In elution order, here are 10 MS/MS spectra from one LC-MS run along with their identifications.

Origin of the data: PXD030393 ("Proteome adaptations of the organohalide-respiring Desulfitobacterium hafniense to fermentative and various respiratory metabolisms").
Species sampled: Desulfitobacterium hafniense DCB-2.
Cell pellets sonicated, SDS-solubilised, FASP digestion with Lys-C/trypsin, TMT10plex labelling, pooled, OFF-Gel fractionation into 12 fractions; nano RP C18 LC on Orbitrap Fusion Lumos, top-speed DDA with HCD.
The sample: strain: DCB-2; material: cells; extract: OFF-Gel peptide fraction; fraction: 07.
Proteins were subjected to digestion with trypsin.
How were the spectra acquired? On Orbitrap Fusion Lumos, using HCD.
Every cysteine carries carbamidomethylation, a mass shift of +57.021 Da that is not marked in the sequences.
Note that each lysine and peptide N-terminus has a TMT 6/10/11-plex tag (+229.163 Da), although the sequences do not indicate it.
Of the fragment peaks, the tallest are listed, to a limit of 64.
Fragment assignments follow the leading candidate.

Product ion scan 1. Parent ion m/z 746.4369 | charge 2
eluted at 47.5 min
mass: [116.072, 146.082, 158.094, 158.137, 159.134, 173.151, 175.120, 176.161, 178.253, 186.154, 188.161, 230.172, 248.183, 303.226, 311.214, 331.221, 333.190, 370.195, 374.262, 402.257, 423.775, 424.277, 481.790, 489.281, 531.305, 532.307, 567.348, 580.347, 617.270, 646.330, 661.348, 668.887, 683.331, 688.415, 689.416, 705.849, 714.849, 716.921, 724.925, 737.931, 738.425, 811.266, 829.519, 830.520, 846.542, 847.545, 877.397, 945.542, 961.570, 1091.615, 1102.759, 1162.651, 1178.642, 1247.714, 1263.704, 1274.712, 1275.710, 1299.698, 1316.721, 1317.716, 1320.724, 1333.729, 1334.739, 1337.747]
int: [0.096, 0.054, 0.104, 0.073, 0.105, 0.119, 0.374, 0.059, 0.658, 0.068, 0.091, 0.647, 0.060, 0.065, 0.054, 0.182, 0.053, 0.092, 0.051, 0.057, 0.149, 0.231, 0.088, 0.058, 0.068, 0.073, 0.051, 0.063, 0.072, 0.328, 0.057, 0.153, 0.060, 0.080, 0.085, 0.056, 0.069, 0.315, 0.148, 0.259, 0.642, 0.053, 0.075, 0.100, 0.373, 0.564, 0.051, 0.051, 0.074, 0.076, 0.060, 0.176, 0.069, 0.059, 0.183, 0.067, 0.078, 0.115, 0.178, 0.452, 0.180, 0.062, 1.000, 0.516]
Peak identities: 158.094 y1-NH3 | 175.120 y1 | 230.172 tag ion | 303.226 a1 | 331.221 b1 | 333.190 y3 | 374.262 a2 | 402.257 b2 | 423.775 y6++ | 489.281 y5 | 531.305 b3 | 580.347 b7++ | 646.330 b4 | 829.519 y6-NH3 | 846.542 y6 | 961.570 y7
Likeliest peptide: TAEDKGVSAR
Conf.: 0.99
Backbone bonds with an ion: 7 of 9
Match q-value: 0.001
From protein: Methylenetetrahydrofolate reductase (Dhaf_0077, B8FY41)

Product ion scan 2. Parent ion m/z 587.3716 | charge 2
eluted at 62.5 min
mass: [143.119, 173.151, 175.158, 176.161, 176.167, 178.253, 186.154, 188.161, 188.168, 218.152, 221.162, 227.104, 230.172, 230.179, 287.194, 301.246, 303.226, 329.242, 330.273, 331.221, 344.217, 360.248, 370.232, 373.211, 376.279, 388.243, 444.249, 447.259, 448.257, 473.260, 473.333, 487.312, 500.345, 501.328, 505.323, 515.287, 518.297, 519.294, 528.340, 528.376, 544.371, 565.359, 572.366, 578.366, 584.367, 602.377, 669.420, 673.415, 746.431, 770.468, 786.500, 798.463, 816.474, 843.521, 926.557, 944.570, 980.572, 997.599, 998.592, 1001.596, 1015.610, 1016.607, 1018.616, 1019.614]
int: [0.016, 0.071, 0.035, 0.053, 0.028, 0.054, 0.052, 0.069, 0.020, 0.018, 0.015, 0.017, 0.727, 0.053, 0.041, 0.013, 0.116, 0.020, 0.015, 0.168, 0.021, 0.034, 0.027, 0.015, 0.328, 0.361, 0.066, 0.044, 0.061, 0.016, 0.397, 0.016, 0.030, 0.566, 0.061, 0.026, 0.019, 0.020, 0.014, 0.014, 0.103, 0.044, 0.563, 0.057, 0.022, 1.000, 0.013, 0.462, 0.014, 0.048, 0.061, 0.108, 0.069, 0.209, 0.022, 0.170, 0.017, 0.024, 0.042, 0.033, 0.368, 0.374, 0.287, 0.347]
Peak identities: 227.104 int. PE | 230.172 tag ion | 303.226 a1 | 331.221 b1 | 360.248 a2 | 370.232 b2-H2O | 376.279 y1 | 388.243 b2 | 473.333 a3 | 487.312 y2-H2O | 501.328 b3 | 505.323 y2 | 544.371 a4 | 572.366 b4 | 578.366 precursor-H2O++ | 584.367 y3-H2O | 602.377 y3 | 669.420 b5 | 673.415 y4 | 770.468 a6 | 786.500 y5 | 798.463 b6 | 843.521 y6
Likeliest peptide: TGIAPEK
Conf.: 0.99
Backbone bonds with an ion: 6 of 6
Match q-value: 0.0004
From protein: Cysteine-rich domain-containing protein (Dhaf_2911, B8FYL1)

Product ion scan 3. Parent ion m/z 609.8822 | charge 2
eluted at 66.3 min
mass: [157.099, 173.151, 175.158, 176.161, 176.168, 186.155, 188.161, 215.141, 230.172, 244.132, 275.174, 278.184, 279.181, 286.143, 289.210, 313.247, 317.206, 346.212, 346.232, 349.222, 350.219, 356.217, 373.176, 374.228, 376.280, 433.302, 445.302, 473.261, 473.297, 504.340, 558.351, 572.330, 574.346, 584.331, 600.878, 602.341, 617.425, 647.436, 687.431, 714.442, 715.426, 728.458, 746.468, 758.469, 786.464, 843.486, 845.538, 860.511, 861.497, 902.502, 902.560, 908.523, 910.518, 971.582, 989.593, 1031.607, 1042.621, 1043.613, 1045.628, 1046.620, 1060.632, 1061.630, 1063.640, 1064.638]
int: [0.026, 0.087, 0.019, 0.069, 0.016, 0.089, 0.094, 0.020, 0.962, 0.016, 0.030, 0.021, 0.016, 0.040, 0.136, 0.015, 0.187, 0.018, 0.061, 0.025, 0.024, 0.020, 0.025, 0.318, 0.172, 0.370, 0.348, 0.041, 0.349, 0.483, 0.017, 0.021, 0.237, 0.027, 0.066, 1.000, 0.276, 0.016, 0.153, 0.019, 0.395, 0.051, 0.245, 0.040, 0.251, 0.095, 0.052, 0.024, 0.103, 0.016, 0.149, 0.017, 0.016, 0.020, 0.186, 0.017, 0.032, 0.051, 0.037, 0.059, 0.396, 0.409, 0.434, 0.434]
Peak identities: 157.099 int. GV | 230.172 tag ion | 286.143 int. GVE | 289.210 a1 | 317.206 b1 | 346.232 a2 | 356.217 b2-H2O | 374.228 b2 | 376.280 y1 | 433.302 y2 | 445.302 a3 | 473.297 b3 | 504.340 y3 | 574.346 a4 | 584.331 b4-H2O | 600.878 precursor-H2O++ | 602.341 b4 | 617.425 y4 | 687.431 a5 | 715.426 b5 | 728.458 y5-H2O | 746.468 y5 | 758.469 a6 | 786.464 b6 | 843.486 b7 | 845.538 y6 | 902.560 y7
Likeliest peptide: SGVEIAGK
Conf.: 0.99
Backbone bonds with an ion: 7 of 7
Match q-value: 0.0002
From protein: Bifunctional protein FolD 2 (folD2, Q24UZ7)

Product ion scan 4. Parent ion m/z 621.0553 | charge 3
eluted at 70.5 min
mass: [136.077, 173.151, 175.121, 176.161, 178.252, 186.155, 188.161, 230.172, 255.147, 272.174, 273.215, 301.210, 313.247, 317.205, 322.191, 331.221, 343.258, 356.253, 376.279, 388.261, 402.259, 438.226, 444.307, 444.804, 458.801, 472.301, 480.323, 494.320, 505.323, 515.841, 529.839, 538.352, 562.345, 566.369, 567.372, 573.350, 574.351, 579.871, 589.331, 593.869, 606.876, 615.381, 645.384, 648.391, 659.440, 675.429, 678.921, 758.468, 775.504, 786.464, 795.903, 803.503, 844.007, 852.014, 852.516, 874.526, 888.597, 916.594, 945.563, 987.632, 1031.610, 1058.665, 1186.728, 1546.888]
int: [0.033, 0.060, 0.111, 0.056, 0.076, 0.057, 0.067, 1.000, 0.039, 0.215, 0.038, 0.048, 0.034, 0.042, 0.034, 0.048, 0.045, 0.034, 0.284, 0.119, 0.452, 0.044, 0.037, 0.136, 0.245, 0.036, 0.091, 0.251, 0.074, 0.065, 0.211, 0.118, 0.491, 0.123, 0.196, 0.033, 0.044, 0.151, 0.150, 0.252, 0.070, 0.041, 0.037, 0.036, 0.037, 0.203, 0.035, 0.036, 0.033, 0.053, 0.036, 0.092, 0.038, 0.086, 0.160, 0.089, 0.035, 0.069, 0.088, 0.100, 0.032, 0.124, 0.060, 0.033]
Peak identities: 230.172 tag ion | 317.205 b1 | 376.279 y1 | 402.259 b3++ | 458.801 b4++ | 494.320 b5++ | 505.323 y2 | 529.839 b6++ | 562.345 y3 | 593.869 b7++ | 615.381 precursor-NH3+++ | 675.429 y4 | 678.921 b9++ | 786.464 y5-NH3 | 803.503 b3 | 874.526 y6 | 888.597 a4 | 916.594 b4 | 945.563 y7 | 987.632 b5 | 1058.665 b6 | 1186.728 b7
Likeliest peptide: SKEIAAQIGEK
Conf.: 0.99
Backbone bonds with an ion: 9 of 10
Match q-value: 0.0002
From protein: Peptide-binding protein (Dhaf_0254, B8G0Q3)

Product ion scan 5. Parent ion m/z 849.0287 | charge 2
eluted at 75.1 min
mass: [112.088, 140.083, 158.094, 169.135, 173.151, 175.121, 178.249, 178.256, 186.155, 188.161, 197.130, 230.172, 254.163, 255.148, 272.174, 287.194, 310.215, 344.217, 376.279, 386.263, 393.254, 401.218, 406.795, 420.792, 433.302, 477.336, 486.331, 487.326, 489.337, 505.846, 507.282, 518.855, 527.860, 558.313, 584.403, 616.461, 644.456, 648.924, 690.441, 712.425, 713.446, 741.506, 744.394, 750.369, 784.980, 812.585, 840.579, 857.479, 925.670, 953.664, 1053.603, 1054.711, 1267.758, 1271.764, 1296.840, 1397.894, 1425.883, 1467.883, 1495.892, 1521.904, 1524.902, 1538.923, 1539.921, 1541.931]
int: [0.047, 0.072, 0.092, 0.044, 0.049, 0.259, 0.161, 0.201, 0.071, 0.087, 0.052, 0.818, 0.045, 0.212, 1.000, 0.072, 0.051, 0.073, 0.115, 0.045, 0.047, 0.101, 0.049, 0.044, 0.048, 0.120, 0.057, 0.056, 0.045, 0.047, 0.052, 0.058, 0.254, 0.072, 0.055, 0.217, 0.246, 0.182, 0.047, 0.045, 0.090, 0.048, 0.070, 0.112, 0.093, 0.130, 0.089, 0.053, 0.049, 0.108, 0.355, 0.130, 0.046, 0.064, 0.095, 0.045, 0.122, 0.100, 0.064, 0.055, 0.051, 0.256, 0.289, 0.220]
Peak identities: 112.088 imm. R-NH3 | 158.094 y1-NH3 | 169.135 int. PV-CO | 175.121 y1 | 197.130 int. PV | 230.172 tag ion | 254.163 y2-H2O | 255.148 y2-NH3 | 272.174 y2 | 287.194 b1 | 310.215 int. PVL | 401.218 y3 | 477.336 b5++ | 518.855 b6-H2O++ | 527.860 b6++ | 584.403 b7++ | 616.461 a2 | 644.456 b2 | 648.924 b8++ | 713.446 b9++ | 741.506 b3 | 744.394 y6 | 812.585 a4 | 840.579 b4 | 857.479 y7 | 925.670 a5 | 953.664 b5 | 1053.603 y9 | 1054.711 b6 | 1296.840 b8 | 1397.894 a9 | 1425.883 b9
Likeliest peptide: GKPVLTIEEPR
Conf.: 0.99
Backbone bonds with an ion: 10 of 10
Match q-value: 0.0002
From protein: tetrahydrofolate synthase (Dhaf_4360, B8FVG3)

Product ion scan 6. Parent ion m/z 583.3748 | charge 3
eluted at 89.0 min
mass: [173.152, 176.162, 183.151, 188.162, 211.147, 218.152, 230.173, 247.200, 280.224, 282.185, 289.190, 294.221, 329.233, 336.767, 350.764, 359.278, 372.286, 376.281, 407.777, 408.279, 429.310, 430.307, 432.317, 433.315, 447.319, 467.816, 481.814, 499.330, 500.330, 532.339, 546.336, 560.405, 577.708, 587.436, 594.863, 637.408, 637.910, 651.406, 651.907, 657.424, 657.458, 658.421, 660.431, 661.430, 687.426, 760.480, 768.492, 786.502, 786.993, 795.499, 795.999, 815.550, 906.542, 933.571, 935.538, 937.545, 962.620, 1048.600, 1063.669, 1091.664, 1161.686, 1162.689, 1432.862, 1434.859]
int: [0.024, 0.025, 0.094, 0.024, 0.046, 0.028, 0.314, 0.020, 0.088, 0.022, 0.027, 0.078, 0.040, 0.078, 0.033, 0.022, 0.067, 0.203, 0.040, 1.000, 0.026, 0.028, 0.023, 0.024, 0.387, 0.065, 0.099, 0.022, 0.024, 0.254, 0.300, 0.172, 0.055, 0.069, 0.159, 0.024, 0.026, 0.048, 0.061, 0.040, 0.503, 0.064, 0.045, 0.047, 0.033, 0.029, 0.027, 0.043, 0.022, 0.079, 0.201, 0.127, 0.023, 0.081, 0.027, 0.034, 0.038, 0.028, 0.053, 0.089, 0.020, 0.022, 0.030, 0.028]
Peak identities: 183.151 int. PL-CO | 211.147 int. PL | 230.173 tag ion | 282.185 int. PLA | 294.221 b1++ | 329.233 y4++ | 350.764 b2++ | 376.281 y1 | 408.279 b3++ | 429.310 y2-H2O | 447.319 y2 | 481.814 b4++ | 546.336 b5++ | 560.405 y3 | 587.436 b1 | 594.863 b6++ | 651.406 b7++ | 651.907 b7++ isotope | 657.458 y4 | 768.492 y5-H2O | 786.502 y5 | 815.550 b3 | 933.571 y6 | 962.620 b4 | 1048.600 y7 | 1063.669 a5 | 1091.664 b5 | 1161.686 y8 | 1162.689 y8 isotope
Likeliest peptide: KIDFEPLAK
Conf.: 0.99
Backbone bonds with an ion: 8 of 8
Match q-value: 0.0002
From protein: Cell divisionFtsK/SpoIIIE (Dhaf_2954, B8FYQ4)

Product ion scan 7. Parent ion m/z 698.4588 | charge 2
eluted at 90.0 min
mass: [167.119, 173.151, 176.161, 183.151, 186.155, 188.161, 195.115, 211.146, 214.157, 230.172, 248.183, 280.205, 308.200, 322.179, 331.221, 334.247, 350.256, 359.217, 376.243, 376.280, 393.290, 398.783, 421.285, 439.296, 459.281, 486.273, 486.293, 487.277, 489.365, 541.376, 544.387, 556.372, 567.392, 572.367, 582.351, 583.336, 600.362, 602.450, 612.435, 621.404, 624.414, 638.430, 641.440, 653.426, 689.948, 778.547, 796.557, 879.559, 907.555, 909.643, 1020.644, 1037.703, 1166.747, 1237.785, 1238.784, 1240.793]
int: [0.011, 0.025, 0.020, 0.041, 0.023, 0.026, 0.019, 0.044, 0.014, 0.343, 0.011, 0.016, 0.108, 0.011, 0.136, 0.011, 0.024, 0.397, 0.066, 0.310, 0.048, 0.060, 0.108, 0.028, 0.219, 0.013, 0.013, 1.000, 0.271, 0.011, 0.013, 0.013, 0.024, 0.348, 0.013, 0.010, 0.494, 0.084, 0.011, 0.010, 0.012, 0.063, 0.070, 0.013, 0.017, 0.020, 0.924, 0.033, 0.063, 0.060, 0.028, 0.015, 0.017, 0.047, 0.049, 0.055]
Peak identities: 167.119 int. PP-CO | 183.151 int. LP-CO | 195.115 int. PP | 211.146 int. LP | 230.172 tag ion | 308.200 int. LPP | 331.221 a1 | 350.256 y4++ | 359.217 b1 | 376.280 y1 | 398.783 y5++ | 421.285 int. LPPI | 459.281 a2 | 487.277 b2 | 489.365 y2 | 572.367 a3 | 582.351 b3-H2O | 583.336 b3-NH3 | 600.362 b3 | 602.450 y3 | 689.948 precursor-NH3++ | 796.557 y5 | 879.559 a6 | 907.555 b6 | 909.643 y6 | 1020.644 b7 | 1037.703 y7
Likeliest peptide: EQLPPIIK
Conf.: 0.99
Backbone bonds with an ion: 7 of 7
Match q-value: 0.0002
From protein: Sulfite reductase, dissimilatory-type beta subunit (Dhaf_0253, B8G0Q2)

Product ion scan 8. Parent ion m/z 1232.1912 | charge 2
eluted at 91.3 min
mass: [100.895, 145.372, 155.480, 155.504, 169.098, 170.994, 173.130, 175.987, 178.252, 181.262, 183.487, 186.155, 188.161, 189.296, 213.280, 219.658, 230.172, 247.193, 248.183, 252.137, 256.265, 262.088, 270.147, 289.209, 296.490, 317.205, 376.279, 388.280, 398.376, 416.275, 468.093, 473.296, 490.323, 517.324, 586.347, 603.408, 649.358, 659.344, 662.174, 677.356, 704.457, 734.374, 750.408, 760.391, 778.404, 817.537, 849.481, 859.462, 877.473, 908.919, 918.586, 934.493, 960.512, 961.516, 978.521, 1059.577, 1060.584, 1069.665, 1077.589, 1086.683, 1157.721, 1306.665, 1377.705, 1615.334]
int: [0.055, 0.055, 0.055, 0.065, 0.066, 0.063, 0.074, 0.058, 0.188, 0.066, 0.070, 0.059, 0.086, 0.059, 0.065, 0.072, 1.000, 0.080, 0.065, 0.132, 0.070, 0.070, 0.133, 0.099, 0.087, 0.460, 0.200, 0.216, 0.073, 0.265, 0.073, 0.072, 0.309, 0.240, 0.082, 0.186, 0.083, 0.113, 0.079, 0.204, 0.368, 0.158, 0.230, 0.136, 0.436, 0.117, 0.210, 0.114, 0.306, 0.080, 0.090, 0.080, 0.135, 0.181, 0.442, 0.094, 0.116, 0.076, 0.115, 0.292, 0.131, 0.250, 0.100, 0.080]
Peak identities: 169.098 int. AP | 230.172 tag ion | 252.137 int. PAT-H2O | 262.088 int. TC | 270.147 int. PAT | 289.209 a1 | 317.205 b1 | 376.279 y1 | 388.280 a2 | 416.275 b2 | 473.296 y2-NH3 | 490.323 y2 | 517.324 b3 | 603.408 y3 | 649.358 a4 | 659.344 b4-H2O | 677.356 b4 | 704.457 y4 | 750.408 a5 | 760.391 b5-H2O | 778.404 b5 | 817.537 y5 | 849.481 a6 | 859.462 b6-H2O | 877.473 b6 | 918.586 y6 | 960.512 b7-H2O | 978.521 b7 | 1059.577 b8-H2O | 1060.584 b8-H2O isotope | 1069.665 y8-NH3 | 1077.589 b8 | 1086.683 y8 | 1157.721 y9 | 1306.665 b10 | 1377.705 b11
Likeliest peptide: SVTCTVTVNDAPATITLNK
Conf.: 0.99
Backbone bonds with an ion: 16 of 18
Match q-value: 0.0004
From protein: Ig domain protein group 2 domain protein (Dhaf_4476, B8FWI0)

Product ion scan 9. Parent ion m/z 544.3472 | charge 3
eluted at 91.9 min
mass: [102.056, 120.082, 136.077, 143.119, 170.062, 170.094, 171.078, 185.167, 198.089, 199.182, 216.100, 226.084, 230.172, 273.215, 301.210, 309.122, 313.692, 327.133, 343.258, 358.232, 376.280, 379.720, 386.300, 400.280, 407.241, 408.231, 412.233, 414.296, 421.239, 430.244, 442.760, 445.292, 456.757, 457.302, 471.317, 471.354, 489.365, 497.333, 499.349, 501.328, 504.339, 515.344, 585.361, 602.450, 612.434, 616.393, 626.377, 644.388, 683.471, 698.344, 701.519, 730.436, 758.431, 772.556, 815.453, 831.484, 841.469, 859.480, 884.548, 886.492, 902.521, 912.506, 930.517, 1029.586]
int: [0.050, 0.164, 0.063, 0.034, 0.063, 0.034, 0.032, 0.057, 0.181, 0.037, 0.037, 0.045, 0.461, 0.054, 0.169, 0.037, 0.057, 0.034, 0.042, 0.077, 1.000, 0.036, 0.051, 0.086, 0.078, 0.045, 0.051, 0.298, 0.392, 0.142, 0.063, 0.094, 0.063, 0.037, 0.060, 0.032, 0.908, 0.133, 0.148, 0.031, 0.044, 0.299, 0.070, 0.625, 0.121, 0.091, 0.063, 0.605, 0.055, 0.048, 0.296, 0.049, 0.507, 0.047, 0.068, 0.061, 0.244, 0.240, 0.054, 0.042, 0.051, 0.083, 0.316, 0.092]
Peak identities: 102.056 imm. E | 198.089 int. NT-H2O | 216.100 int. NT | 230.172 tag ion | 273.215 a1 | 301.210 b1 | 376.280 y1 | 386.300 a2 | 414.296 b2 | 471.354 y2-H2O | 489.365 y2 | 497.333 b3-H2O | 515.344 b3 | 602.450 y3 | 616.393 a4 | 626.377 b4-H2O | 644.388 b4 | 701.519 y4 | 730.436 a5 | 758.431 b5 | 772.556 y5 | 831.484 a6 | 841.469 b6-H2O | 859.480 b6 | 902.521 a7 | 912.506 b7-H2O | 930.517 b7 | 1029.586 b8
Likeliest peptide: AITENTAVLLK
Conf.: 0.99
Backbone bonds with an ion: 10 of 10
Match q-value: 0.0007
From protein: L-seryl-tRNA(Sec) selenium transferase (selA, B8FUK2)

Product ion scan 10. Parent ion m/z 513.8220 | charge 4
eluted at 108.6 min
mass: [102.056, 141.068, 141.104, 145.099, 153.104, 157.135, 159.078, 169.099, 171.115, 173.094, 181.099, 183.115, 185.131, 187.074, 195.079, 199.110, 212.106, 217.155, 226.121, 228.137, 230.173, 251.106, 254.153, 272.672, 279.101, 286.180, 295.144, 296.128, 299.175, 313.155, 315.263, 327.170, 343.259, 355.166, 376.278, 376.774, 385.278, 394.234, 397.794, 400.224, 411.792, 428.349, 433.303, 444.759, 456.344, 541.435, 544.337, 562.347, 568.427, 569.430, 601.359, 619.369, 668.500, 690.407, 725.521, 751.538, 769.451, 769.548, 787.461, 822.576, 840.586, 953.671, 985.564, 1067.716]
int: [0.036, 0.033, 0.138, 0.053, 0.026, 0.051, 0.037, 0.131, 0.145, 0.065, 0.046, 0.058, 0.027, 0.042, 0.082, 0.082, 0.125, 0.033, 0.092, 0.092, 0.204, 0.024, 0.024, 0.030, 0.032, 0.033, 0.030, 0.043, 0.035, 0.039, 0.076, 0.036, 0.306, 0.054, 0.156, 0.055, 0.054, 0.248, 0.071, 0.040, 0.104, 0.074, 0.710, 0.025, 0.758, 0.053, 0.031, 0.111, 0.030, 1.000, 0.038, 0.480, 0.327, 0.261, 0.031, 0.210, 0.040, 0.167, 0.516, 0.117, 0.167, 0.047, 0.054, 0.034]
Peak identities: 102.056 imm. E | 141.104 int. PA-CO | 145.099 int. TA-CO | 157.135 int. AI-CO | 159.078 int. GE-CO | 169.099 int. PA | 171.115 int. PT-CO | 173.094 int. TA | 181.099 int. PT-H2O | 185.131 int. AI | 187.074 int. GE | 199.110 int. PT | 212.106 int. NP | 217.155 y2++ | 226.121 int. PAG | 228.137 int. IN | 230.173 tag ion | 272.672 y3-H2O++ | 286.180 int. TAI | 295.144 int. NPT-H2O | 299.175 int. AIN | 313.155 int. NPT | 315.263 a1 | 327.170 int. TPAG | 343.259 b1 | 355.166 int. PAGE | 376.278 y1 | 394.234 y6++ | 400.224 int. TAIN | 428.349 a2 | 433.303 y2 | 444.759 y7++ | 456.344 b2 | 541.435 a3 | 544.337 y3-H2O | 562.347 y3 | 569.430 b3 | 601.359 y4-H2O | 619.369 y4 | 668.500 b4 | 690.407 y5 | 751.538 b5-H2O | 769.451 y6-H2O | 769.548 b5 | 787.461 y6 | 822.576 b6-H2O | 840.586 b6 | 953.671 b7 | 985.564 y8 | 1067.716 b8
Likeliest peptide: LILVTAINPTPAGEGK
Conf.: 0.99
Backbone bonds with an ion: 15 of 15
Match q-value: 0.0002